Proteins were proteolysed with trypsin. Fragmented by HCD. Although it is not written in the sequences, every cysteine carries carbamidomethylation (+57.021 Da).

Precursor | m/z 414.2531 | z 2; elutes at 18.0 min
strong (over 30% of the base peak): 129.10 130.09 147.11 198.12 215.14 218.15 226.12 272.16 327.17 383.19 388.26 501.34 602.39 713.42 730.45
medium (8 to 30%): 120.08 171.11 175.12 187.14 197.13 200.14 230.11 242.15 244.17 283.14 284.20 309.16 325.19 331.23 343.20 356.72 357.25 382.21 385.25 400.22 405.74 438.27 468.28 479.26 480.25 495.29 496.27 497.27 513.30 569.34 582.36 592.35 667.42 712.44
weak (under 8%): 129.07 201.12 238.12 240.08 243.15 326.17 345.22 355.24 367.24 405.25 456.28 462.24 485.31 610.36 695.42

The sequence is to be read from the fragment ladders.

The precursor appears at m/z 414.2531 with charge 2+; its neutral mass is 826.492 Da.

y series, reading in from the C-terminus, initial value water plus a proton (19.018):
y1 147.11: +128.09 = K
y2 218.15: +71.04 = A
y3 331.23: +113.08 = L/I
y4 388.26: +57.03 = G
y5 501.34: +113.08 = L/I
y6 602.39: +101.05 = T
y7 730.45: +128.06 = Q
From the final y ion to the full peptide (MH+): 97.05 = P

From a start of one proton (1.007), the b ions read from the N-terminal end:
b2 226.12: +225.11 = a gap that fits P + Q (order open)
b3 327.17: +101.05 = T
b5 497.27: +170.10 = a gap that fits A + V, or G + L/I (order open)
b6 610.36: +113.09 = L/I
From the final b ion to the whole peptide (MH+ minus water): 199.13 = a gap that fits A + K (order open)

Peptide matched to the spectrum: PQTLGLAK, computed mass 826.491 Da. The ladders do not distinguish L from I.

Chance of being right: 99%
Peak labels: 602.39 (y6); 147.11 (y1); 218.15 (y2); 129.10 (y1-H2O); 226.12 (b2); 130.09 (y1-NH3); 388.26 (y4); 730.45 (y7); 713.42 (y7-NH3); 198.12 (a2); 272.16 (int. TLG); 215.14 (int. TL); 327.17 (b3); 501.34 (y5); 582.36 (a6); 712.44 (y7-H2O); 497.27 (b5); 331.23 (y3); 479.26 (b5-H2O); 309.16 (b3-H2O); 200.14 (y2-H2O); 385.25 (int. TLGL); 187.14 (int. TL-CO); 400.22 (int. QTLG); 405.74 (parent-NH3²⁺); 197.13 (int. TL-H2O); 343.20 (int. QTL); 325.19 (int. QTL-H2O); 230.11 (int. QT); 171.11 (int. LG); 284.20 (int. LGL); 592.35 (b6-H2O); 356.72 (y7-H2O²⁺); 480.25 (b5-NH3); 242.15 (int. GLA); 405.25 (parent-H2O²⁺); 201.12 (y2-NH3); 610.36 (b6); 355.24 (int. LGLA)